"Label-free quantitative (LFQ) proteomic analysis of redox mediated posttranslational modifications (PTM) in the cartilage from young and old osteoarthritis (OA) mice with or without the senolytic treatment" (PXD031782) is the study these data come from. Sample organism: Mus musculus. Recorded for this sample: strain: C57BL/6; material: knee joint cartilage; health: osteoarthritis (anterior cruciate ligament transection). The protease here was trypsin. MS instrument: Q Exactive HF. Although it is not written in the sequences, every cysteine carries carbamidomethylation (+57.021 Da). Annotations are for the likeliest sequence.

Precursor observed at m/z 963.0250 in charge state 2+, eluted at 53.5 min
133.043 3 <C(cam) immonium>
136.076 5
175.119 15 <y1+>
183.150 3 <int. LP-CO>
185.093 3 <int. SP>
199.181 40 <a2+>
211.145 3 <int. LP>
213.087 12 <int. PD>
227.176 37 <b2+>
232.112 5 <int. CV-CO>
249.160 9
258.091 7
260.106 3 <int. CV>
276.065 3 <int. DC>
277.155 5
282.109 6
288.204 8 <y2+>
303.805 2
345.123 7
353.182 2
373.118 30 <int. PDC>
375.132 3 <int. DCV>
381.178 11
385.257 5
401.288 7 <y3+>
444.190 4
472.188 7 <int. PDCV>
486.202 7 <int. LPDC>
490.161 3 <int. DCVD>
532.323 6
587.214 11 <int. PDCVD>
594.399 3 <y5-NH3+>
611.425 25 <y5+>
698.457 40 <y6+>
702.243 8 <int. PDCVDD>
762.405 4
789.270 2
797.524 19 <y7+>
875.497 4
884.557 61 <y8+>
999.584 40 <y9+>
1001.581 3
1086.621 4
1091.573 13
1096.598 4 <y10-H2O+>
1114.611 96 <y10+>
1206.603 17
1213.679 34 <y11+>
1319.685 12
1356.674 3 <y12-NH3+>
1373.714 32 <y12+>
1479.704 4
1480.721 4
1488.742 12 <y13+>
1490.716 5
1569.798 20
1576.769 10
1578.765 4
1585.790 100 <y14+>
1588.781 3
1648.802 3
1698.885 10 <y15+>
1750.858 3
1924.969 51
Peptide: LILPDCVDDSVSPIILR (99%)
Chemical formula: C85H145N21O27S; Matched intensity: 75%; Bonds covered: 14 of 16; Precursor neutral mass: 1924.035 Da; Residues the ladder does not order: P13-I14
Another precursor seems to contribute: YIAPCLDSELTEFPLR [z=2] - 277.155 [b2+], 385.257 [y3+], 532.323 [y4+], 875.497 [y7+], 1091.573 [y9+], 1206.603 [y10+], 1319.685 [y11+], 1576.769 [y13+]